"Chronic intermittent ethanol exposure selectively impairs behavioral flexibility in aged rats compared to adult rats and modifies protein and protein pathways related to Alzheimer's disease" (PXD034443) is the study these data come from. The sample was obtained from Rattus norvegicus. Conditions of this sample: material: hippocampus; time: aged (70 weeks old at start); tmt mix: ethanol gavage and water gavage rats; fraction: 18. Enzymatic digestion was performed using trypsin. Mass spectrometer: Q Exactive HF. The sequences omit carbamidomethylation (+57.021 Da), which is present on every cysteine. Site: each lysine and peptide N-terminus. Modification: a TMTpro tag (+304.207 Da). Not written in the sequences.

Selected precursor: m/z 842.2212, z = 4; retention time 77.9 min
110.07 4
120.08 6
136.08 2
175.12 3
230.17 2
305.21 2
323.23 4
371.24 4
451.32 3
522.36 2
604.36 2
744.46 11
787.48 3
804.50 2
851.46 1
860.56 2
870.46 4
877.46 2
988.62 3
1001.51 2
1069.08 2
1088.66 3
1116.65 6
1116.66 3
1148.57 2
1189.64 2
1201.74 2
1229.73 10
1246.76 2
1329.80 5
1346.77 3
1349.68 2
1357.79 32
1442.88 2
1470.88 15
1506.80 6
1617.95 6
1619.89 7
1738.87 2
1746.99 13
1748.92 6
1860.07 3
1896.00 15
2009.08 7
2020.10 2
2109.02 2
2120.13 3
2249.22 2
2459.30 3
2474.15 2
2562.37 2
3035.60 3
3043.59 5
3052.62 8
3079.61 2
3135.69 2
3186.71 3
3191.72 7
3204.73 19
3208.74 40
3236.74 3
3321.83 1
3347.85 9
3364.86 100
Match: FRPVPGSALQIFELCTQEQGKPVR 99%
Chemical formula: C139[13C]14H247N37[15N]4O41S; Error: -0.5 ppm; Matched intensity: 40%; Bonds covered: 14 of 23; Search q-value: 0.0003; Protein: eEF1A lysine and N-terminal methyltransferase (Mettl13, A0A8I5ZV13); Location: 212-235
Peak identities: 1357.79 -> b10 | 1470.88 -> b11 | 1896.00 -> y13 | 1746.99 -> b13 | 1229.73 -> b9 | 1619.89 -> y11 | 2009.08 -> y14 | 1506.80 -> y10 | 1748.92 -> y12 | 1617.95 -> b12 | 1116.65 -> b8 | 120.08 -> imm(F) | 1329.80 -> a10 | 371.24 -> y3 | 1860.07 -> b14 | 175.12 -> y1 | 787.48 -> b4-17 | 1088.66 -> a8 | 2120.13 -> y15-17 | 988.62 -> y6 | 1346.77 -> y9 | 2562.37 -> y20 | 305.21 -> cleaved tag | 1442.88 -> a11 | 1201.74 -> a9 | 860.56 -> y5 | 1069.08 -> y15^2 | 804.50 -> b4 | 1189.64 -> b18^2 | 2249.22 -> b17 | 2020.10 -> b15